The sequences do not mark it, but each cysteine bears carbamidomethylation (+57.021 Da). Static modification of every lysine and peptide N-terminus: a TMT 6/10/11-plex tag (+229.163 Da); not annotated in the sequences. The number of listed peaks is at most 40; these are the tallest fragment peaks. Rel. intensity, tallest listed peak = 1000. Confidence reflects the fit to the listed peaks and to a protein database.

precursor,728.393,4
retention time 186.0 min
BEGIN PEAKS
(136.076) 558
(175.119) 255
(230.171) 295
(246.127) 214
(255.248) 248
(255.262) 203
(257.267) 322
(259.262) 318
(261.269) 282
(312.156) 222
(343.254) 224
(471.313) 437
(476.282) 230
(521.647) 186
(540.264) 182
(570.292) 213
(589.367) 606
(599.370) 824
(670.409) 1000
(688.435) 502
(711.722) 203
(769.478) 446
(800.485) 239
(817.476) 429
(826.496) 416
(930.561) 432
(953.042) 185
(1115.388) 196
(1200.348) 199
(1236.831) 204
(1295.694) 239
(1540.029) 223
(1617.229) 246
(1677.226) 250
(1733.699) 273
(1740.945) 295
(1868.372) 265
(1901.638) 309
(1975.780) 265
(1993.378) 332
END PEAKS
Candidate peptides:
1. LQQAVGSTCIVTESNYLEVITSLR - firm, 99%
PTMs: only the fixed ones | Elemental formula: C123[13C]4H213N32[15N]O42S | Calculated mass: 2909.5371 Da | Matched intensity: 51% | Backbone bonds with an ion: 12 of 23 | Protein: Vitellogenin domain-containing protein (MGAL_10B068583, A0A8B6DJL7) | Protein positions: 343-366 | Neutral mass: 2909.543 Da | Order not fixed by the main ion series: S7-Y16, T21-L23
Matched peaks: b_4 = 670.409; b_3 = 599.370; y_5 = 589.367; immonium Y = 136.076; y_6 = 688.435; b_5 = 769.478; b_2 = 471.313; y_8 = 930.561; y_7 = 817.476; b_6 = 826.496; cleaved tag = 230.171; y_1 = 175.119; y_4 = 476.282; b_1 = 343.254

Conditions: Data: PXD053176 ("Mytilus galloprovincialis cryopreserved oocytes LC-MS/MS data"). In terms of species, the sample is from Mytilus galloprovincialis. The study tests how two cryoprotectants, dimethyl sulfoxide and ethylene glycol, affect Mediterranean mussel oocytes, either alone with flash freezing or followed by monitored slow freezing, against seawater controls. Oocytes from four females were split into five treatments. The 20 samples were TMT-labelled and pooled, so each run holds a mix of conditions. Digestion of the proteins employed trypsin. Note that the instrument was LTQ Orbitrap Elite.